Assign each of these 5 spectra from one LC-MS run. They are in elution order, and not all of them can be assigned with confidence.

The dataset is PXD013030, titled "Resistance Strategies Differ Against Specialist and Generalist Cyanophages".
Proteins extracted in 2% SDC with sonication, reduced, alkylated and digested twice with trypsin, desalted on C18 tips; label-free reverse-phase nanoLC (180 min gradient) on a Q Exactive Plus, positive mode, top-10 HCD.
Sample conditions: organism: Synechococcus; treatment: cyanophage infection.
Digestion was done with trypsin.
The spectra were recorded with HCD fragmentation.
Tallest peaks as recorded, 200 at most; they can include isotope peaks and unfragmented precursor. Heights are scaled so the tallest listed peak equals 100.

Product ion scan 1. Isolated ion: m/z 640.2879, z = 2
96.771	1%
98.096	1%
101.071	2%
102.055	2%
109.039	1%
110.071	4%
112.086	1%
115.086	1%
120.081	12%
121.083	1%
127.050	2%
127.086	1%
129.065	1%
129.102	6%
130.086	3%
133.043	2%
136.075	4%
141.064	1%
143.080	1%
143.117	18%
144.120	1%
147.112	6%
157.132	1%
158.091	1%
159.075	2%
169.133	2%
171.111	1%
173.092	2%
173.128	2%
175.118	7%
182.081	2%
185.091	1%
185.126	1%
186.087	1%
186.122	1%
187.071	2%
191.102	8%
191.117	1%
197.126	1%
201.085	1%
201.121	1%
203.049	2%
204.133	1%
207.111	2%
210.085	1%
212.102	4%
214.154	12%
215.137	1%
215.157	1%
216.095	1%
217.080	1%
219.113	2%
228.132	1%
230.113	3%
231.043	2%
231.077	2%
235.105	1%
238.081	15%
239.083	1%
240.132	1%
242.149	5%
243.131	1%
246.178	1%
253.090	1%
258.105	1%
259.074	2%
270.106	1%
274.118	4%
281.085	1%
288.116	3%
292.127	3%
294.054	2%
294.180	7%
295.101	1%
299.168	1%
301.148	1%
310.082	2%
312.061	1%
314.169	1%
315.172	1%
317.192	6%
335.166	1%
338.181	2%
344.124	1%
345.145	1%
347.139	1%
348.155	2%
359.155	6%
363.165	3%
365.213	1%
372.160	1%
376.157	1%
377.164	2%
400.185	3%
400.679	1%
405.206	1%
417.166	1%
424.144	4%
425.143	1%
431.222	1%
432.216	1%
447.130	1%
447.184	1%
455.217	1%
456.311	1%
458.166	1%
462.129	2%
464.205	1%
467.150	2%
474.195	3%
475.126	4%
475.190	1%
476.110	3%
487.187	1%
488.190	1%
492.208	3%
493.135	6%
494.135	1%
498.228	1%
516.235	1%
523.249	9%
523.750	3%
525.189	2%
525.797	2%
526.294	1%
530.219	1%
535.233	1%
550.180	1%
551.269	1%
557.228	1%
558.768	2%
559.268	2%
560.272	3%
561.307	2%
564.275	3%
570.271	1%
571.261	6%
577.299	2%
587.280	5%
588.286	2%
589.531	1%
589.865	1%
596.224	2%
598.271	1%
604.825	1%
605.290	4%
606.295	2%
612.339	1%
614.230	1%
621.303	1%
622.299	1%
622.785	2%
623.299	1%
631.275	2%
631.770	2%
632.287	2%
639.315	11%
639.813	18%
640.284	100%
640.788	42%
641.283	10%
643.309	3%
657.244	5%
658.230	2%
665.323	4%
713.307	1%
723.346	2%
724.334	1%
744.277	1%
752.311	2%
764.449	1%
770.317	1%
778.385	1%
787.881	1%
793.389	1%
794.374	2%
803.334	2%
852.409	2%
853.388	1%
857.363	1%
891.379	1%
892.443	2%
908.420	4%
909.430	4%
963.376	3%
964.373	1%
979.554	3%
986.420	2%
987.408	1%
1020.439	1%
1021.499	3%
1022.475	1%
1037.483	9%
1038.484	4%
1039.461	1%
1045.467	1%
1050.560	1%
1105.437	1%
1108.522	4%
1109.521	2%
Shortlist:
#1 M[Oxidation]E[Dehydrated]LNAYQDAAR [0.40]
Fragment matches: immonium Q (101.071), immonium R-NH3 (112.086), immonium Y (136.075), y1-NH3 (158.091), y1 (175.118), a2 (231.077), b2 (259.074), y3 (317.192), b3 (372.160), y4 (432.216), b5 (557.228), y5 (560.272), prec-H2O^2 (631.275), prec^2 (640.284), prec^2 13C (640.788), y6 (723.346), y7 (794.374), y8-NH3 (891.379), y8 (908.420), y8 13C (909.430), b8 (963.376), b8 13C (964.373), y9 (1021.499)

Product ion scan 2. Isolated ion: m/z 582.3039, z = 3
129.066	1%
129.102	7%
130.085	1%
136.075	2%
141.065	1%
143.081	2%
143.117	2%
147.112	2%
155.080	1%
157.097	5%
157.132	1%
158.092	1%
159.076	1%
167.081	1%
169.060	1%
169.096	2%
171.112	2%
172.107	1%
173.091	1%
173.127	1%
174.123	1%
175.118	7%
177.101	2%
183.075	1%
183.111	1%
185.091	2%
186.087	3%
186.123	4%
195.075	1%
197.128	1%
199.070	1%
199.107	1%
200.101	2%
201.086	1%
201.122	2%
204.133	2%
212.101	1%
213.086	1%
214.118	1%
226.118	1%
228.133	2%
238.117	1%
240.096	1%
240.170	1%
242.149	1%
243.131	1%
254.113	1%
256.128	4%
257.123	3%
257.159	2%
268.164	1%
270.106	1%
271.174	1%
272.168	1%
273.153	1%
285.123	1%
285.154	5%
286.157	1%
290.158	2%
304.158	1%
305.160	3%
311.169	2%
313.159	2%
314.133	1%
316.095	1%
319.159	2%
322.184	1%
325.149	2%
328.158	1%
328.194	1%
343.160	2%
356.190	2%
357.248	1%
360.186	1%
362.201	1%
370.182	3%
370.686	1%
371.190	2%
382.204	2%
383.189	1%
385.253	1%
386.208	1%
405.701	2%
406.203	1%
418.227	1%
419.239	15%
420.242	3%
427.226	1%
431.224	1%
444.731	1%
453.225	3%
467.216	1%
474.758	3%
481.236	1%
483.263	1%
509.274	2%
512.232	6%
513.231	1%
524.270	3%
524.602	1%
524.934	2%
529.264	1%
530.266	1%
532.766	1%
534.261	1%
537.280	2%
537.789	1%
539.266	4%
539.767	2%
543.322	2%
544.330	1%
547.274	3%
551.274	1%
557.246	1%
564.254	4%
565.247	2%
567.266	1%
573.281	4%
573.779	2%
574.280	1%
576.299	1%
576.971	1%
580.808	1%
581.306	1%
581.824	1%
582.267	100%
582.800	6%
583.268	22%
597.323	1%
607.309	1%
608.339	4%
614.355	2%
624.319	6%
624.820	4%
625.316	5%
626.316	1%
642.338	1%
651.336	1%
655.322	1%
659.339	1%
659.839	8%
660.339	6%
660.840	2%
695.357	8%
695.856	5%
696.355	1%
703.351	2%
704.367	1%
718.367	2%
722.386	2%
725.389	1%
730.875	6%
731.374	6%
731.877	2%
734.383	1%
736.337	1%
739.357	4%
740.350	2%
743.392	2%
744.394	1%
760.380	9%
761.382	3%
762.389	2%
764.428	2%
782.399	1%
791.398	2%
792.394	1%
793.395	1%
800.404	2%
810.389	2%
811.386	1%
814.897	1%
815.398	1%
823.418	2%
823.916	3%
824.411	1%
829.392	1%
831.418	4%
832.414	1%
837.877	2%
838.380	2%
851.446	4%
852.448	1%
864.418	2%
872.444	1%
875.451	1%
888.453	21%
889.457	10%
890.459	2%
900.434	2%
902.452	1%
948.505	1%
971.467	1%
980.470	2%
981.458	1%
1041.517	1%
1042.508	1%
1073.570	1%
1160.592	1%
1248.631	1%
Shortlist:
#1 VGQAAASSK[Carbamidomethyl]PGSIDPFR [0.90]
Explained intensity: 33%
Fragment matches: a2 (129.102), b2 (157.097), y1-NH3 (158.092), y1 (175.118), int AAA (214.118), int GQA (257.123), a3 (257.159), b3 (285.154), b3 13C (286.157), y2-NH3 (305.160), y2 (322.184), int GQAA (328.158), a4 (328.194), b4 (356.190), int SSK[Carbamidomethyl] (360.186), y3 (419.239), y3 13C (420.242), b5 (427.226), int ASSK[Carbamidomethyl] (431.224), y8^2 (444.731), b6-NH3 (481.236), y4 (534.261), prec-H2O^3 (576.299), y11^2 (624.319), y11^2 13C (624.820), y11^2 13C2 (625.316), b14-NH3^2 (655.322), y12^2 (659.839), y12^2 13C (660.339), y12^2 13C2 (660.840), y13^2 (695.357), y13^2 13C (695.856), y13^2 13C2 (696.355), b15-H2O^2 (703.351), y14^2 (730.875), y14^2 13C (731.374), y14^2 13C2 (731.877), y6 (734.383), y7 (791.398), y16-NH3^2 (814.897), y16-NH3^2 13C (815.398), y16^2 (823.418), y16^2 13C (823.916), y16^2 13C2 (824.411), y8 (888.453), y8 13C (889.457), y8 13C2 (890.459), y9 (1073.570), y10 (1160.592)

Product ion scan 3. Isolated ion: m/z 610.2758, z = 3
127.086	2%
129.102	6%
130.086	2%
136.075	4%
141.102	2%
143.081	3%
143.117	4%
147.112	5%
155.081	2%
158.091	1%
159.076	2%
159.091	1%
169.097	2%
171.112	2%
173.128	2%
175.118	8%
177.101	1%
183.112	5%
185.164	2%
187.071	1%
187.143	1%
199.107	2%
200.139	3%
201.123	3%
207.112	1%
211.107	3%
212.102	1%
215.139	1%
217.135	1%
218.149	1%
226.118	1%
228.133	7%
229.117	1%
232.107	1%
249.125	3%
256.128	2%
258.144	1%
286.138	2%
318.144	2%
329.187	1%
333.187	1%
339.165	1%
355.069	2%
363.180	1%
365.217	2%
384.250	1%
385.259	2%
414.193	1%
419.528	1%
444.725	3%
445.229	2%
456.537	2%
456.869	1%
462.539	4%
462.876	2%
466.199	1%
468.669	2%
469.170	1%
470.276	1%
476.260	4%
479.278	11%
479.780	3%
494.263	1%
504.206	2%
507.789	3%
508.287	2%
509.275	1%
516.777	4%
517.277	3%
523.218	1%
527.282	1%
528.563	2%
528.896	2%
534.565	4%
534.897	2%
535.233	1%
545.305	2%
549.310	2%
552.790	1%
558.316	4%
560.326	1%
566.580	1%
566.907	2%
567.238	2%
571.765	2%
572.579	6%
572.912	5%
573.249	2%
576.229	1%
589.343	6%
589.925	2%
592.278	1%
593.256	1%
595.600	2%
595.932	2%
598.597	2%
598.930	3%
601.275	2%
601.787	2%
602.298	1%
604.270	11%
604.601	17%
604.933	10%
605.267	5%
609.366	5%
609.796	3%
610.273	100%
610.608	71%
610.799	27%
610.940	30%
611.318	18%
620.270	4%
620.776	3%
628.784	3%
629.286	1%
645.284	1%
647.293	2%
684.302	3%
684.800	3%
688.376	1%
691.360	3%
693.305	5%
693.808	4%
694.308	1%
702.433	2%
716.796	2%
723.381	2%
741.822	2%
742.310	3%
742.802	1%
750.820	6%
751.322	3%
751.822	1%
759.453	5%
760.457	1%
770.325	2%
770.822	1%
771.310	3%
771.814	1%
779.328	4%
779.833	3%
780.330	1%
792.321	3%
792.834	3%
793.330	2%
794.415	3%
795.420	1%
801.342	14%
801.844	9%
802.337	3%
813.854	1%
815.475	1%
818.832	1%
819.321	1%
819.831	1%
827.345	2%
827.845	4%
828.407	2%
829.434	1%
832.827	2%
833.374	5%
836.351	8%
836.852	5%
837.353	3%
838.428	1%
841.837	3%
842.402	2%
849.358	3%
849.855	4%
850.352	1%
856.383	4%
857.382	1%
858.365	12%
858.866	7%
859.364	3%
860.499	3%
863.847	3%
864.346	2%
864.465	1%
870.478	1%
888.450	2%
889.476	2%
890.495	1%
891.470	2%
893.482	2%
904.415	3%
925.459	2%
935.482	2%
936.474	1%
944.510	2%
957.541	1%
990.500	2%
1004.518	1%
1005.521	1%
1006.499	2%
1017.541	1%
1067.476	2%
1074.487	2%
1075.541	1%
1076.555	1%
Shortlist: none found

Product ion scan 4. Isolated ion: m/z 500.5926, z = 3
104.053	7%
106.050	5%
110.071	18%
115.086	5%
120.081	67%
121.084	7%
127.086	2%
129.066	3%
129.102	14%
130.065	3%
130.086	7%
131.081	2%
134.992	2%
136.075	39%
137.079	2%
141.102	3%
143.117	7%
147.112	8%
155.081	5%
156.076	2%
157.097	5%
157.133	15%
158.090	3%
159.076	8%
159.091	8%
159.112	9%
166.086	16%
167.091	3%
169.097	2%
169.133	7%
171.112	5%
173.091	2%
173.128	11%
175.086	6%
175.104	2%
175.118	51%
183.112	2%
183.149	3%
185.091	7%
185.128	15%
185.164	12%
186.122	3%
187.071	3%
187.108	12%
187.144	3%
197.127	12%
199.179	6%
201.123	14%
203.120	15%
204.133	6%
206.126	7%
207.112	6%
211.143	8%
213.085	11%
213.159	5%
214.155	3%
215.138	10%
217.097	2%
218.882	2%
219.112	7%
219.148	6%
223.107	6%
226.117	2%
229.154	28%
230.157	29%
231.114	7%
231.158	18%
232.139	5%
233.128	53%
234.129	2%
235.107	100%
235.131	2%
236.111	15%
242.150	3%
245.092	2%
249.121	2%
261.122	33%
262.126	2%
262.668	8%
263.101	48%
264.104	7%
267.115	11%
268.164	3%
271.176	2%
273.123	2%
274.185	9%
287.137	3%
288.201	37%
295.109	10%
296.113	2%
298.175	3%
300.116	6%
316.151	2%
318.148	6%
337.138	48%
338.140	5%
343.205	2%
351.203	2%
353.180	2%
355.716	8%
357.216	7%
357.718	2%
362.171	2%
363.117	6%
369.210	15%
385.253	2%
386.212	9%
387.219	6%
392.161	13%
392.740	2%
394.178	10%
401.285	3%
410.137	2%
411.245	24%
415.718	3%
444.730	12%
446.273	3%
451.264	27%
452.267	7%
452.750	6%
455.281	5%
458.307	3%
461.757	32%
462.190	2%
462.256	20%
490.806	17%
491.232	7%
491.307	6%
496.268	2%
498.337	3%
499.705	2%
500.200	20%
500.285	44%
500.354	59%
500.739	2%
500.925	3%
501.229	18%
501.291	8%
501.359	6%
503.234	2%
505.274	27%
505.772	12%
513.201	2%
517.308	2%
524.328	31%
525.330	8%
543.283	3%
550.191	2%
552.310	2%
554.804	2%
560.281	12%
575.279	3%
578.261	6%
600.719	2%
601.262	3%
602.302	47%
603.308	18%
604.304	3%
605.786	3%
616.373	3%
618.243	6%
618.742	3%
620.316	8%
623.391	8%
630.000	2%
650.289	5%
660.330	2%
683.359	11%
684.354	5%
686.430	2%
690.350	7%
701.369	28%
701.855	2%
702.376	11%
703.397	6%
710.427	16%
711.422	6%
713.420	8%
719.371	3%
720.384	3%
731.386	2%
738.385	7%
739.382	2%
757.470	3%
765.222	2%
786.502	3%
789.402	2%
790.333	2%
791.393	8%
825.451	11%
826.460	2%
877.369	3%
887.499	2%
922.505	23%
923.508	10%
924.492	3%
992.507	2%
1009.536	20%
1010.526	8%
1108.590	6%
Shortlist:
#1 PYMVSPDSVLHVR [0.99]
Explained intensity: 28%
Fragment matches: immonium M (104.053), immonium H (110.071), immonium Y (136.075), immonium Y 13C (137.079), y1-NH3 (158.090), y1 (175.118), y3^2 (206.126), a2 (233.128), a2 13C (234.129), b2 (261.122), b2 13C (262.126), y4^2 (262.668), y2 (274.185), int SPD (300.116), int MVS (318.148), y6^2 (355.716), b3 (392.161), int YMV (394.178), y3 (411.245), y8-H2O^2 (452.750), y8^2 (461.757), y8^2 13C (462.256), b4 (491.232), y9-H2O^2 (496.268), y9^2 (505.274), y9^2 13C (505.772), y4 (524.328), y4 13C (525.330), y10^2 (554.804), b5 (578.261), y5 (623.391), y12^2 (701.855), y6 (710.427), b7 (790.333), y7 (825.451), y7 13C (826.460), b8 (877.369), y8 (922.505), y8 13C (923.508), y9-NH3 (992.507), y9 (1009.536)

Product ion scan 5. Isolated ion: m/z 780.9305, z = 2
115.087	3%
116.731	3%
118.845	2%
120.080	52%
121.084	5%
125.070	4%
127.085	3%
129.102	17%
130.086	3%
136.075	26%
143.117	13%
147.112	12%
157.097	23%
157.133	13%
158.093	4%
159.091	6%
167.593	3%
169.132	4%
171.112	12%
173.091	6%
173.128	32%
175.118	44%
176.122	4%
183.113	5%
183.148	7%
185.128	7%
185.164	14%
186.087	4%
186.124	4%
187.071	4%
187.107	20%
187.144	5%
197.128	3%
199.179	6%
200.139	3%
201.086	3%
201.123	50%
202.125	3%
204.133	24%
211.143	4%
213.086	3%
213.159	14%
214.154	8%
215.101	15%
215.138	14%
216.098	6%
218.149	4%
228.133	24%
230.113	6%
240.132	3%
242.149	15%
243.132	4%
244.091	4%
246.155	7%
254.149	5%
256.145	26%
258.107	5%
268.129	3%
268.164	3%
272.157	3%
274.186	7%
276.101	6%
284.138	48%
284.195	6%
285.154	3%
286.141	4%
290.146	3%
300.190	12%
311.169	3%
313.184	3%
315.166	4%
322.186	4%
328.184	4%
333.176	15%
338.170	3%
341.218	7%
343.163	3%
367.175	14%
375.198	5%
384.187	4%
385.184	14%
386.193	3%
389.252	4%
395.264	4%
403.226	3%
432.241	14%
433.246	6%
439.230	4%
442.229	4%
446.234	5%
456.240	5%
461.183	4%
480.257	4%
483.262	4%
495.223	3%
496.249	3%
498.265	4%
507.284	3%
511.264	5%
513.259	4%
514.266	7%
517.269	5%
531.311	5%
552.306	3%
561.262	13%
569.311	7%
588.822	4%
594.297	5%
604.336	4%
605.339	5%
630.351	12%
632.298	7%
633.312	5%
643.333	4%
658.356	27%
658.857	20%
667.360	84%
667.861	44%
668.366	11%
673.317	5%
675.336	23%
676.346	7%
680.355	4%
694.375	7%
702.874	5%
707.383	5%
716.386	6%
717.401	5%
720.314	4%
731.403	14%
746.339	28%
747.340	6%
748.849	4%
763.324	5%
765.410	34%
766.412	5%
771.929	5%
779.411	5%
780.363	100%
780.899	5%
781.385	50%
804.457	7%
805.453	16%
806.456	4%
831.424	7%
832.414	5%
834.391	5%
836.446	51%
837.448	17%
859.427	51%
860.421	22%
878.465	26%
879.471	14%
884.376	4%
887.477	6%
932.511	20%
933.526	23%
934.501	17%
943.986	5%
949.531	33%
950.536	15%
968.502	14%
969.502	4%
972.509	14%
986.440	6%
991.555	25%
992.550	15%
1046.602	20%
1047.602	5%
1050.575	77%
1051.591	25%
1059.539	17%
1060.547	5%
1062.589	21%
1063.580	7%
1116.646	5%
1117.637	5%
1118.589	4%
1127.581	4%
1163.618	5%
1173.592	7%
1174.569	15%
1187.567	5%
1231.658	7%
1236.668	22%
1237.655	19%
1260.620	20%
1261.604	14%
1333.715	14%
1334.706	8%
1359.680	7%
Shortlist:
#1 VGAPWTLAAYVVEGK [0.90]
Explained intensity: 33%
Fragment matches: a2 (129.102), y1-NH3 (130.086), immonium Y (136.075), y1 (147.112), b2 (157.097), immonium W (159.091), y2-H2O (186.124), y2-NH3 (187.107), a3 (200.139), y2 (204.133), b3 (228.133), int VEG-H2O (268.129), int VEG (286.141), y3-H2O (315.166), int VVE (328.184), y3 (333.176), int PWT-H2O (367.175), int PWT (385.184), y4 (432.241), int AYVV (433.246), int PWTL (498.265), b5 (511.264), y5 (531.311), b6-H2O (594.297), y12-H2O^2 (658.356), y12-H2O^2 13C (658.857), y12^2 (667.360), y12^2 13C (667.861), y12^2 13C2 (668.366), y6 (694.375), y13^2 (702.874), b7-H2O (707.383), y7 (765.410), y7 13C (766.412), y8 (836.446), y8 13C (837.448), y9-NH3 (932.511), y9 (949.531), y9 13C (950.536), y10 (1050.575), y11 (1236.668), y12 (1333.715)